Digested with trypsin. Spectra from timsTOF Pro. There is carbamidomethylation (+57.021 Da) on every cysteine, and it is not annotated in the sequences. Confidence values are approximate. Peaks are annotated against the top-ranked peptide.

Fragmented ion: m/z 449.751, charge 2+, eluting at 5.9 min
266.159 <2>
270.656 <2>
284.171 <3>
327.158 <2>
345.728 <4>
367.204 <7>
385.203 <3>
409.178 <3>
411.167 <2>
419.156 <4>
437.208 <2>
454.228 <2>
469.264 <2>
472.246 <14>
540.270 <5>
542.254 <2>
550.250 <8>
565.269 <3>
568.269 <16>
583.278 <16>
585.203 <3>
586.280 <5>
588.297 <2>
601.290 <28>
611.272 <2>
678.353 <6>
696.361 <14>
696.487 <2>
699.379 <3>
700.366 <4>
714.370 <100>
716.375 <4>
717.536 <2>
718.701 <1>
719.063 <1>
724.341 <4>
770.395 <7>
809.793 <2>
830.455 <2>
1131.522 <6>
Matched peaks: [(714.370, "y6"), (601.290, "y5"), (583.278, "y5-H2O"), (472.246, "y4"), (696.361, "y6-H2O"), (367.204, "y3-H2O"), (284.171, "y2"), (266.159, "y2-H2O")]
Interpretation: ALLESTHK
Conf.: high, 99%
Modifications: none
Explained intensity: 61%
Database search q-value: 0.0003
Measured neutral mass: 897.487 Da
Order not shown by the fragments: A1-L2, S5-T6, H7-K8